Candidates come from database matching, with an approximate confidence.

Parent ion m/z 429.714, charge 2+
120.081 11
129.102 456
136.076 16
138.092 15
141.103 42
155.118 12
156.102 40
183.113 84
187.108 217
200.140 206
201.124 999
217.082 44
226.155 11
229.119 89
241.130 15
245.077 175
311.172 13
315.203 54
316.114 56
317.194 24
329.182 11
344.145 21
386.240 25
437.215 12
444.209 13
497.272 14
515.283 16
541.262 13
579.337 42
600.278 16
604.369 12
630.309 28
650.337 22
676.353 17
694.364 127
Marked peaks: y2 at 187.108, internal AK at 200.140, a2 at 201.124, internal DE-CO at 217.082, internal KP at 226.155, b2 at 229.119, internal DE at 245.077, internal EAK-H2O at 311.172, y3 at 315.203, internal DEA at 316.114, internal EAK at 329.182, b3 at 344.145, y4 at 386.240, internal DEAK at 444.209, y5-H2O at 497.272, y5 at 515.283, y6 at 630.309
Assignment: DLDEAKPA
Probability: 0.99
PTMs: none
Elemental formula: C36H59N9O15
Monoisotopic mass: 857.4131 Da
Explained intensity: 67%
Bonds covered: 5 of 7
Source protein: WD_REPEATS_REGION domain-containing protein (pwp-1, Q9NAQ2)
Species: Caenorhabditis elegans
Observed mass: 857.413 Da
Cleavage: one end was not made by the enzyme
Residues whose order the peaks leave open: D1-L2, P7-A8

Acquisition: This one is from Caenorhabditis elegans. Sample conditions: strain: syp-4::ha(ie29); gfp::cosa-1(meIs8); genotype: HA-tagged SYP-4, GFP-tagged COSA-1; material: meiotic nuclei from germline; time: young adult (48 hours after L1); medium: peptone-enriched nematode growth medium with E. coli OP50; treatment: bait: anti-HA antibody (SYP-4::HA); extract: anti-HA immunoprecipitation, in-gel digestion. Cleaved with chymotrypsin.